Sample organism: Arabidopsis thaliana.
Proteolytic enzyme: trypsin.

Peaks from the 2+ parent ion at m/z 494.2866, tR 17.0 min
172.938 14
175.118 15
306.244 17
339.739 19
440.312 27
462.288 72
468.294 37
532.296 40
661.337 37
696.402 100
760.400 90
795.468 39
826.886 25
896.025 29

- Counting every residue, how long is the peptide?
  Peptide length = 8 residues.

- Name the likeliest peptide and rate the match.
  KVVEPIM(+15.99)R, probability 99%

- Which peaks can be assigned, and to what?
  175.118: y1
462.288: parent-CH4SO++
468.294: y4-CH4SO
532.296: y4
661.337: y5
696.402: y6-CH4SO
760.400: y6
795.468: y7-CH4SO

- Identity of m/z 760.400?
  m/z 760.400 is labelled y6, which refers to the last 6 residues (VEPIMR), charge 1+.

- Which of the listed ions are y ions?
  y1, y4, y5 and y6.

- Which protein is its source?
  Probable alpha,alpha-trehalose-phosphate synthase [UDP-forming] 10 (TPS10, O80738), residues 683 to 690; the same sequence is also encoded elsewhere (other genes: 3).

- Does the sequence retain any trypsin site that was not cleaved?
  The chain stayed uncut after K1, which makes 1.